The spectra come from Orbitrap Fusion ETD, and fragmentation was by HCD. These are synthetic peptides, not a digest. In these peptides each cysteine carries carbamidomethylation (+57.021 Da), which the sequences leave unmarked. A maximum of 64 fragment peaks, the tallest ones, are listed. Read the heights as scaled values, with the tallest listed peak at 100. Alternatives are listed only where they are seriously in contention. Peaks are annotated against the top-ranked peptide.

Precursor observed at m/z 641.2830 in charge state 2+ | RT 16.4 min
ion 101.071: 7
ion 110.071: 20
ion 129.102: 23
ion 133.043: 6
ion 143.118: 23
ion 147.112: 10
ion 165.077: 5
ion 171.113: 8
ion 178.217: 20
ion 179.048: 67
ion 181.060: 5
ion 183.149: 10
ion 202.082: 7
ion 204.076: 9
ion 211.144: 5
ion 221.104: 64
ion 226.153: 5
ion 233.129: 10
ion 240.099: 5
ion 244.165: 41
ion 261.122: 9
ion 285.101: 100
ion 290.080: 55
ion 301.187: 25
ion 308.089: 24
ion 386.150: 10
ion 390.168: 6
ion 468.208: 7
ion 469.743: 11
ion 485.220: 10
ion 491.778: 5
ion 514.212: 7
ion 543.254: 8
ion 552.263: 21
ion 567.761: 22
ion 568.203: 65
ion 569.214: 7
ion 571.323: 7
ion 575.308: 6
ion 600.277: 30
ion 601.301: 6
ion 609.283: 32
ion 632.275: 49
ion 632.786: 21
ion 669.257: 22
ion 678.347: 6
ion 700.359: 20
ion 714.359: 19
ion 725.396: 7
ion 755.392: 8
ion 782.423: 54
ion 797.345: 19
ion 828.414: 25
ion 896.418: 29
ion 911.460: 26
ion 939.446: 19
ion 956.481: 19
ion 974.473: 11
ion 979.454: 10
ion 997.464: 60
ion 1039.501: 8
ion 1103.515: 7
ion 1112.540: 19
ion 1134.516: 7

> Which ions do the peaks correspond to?
179.048 y1 | 308.089 y2 | 568.203 y4 | 669.257 y5 | 797.345 y6 | 896.418 y7 | 997.464 y8 | 1134.516 y9 | 567.761 y9++ | 285.101 b2 | 386.150 b3 | 485.220 b4 | 714.359 b6 | 974.473 b8 | 1103.515 b9 | 552.263 b9++ | 290.080 y2-H2O | 390.168 y6-H2O++ | 979.454 y8-H2O | 221.104 b2-CH4SO | 956.481 b8-H2O | 543.254 b9-H2O++ | 609.283 prec-CH4SO++ | 632.275 prec-H2O++ | 233.129 internal-PY-CO | 261.122 internal-PY | 110.071 immonium H | 133.043 immonium C(cam) | 569.214 y4 iso1 | 632.786 prec-H2O++ iso1

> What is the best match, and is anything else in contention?
M[Oxidation]HTVKTPYEC
Reliability: 0.99
Other contenders: nothing close

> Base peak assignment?
The ion observed at m/z 285.101 is b2. It represents the first 2 residues (MH), charge 1+.

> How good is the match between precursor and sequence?
Since the calculated m/z is 641.2837, the error works out to -1.2 ppm.